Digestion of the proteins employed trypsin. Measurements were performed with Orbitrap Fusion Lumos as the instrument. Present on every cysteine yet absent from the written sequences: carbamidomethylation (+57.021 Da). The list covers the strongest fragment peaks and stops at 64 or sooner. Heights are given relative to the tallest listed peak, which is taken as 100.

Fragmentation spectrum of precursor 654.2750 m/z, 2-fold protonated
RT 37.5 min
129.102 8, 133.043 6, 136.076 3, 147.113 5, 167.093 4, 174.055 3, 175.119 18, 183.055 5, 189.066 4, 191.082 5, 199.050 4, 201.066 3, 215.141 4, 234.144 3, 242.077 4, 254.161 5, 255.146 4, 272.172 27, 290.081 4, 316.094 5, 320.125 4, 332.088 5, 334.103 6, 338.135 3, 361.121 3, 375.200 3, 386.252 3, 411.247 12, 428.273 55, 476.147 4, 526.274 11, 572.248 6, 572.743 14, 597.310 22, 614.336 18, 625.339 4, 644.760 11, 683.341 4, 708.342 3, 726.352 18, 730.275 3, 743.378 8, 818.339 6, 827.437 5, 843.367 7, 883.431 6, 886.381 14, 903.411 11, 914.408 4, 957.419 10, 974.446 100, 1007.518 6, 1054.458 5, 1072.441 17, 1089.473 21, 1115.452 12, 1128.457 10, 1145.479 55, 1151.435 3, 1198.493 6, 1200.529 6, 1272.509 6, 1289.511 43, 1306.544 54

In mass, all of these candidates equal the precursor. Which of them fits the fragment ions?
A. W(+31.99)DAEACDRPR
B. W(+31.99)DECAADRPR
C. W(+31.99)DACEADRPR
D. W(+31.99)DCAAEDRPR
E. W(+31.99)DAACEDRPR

The answer is C.

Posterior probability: 90%
Peak assignments: 133.043 is immonium C(cam); 175.119 is y1; 191.082 is a1; 254.161 is y2-H2O; 255.146 is y2-NH3; 272.172 is y2; 290.081 is internal CE; 316.094 is b2-H2O; 334.103 is b2; 411.247 is y3-NH3; 428.273 is y3; 476.147 is internal DACE; 526.274 is y4-NH3; 597.310 is y5-NH3; 614.336 is y5; 726.352 is y6-NH3; 743.378 is y6; 886.381 is y7-NH3; 903.411 is y7; 957.419 is y8-NH3; 974.446 is y8; 1072.441 is y9-NH3; 1089.473 is y9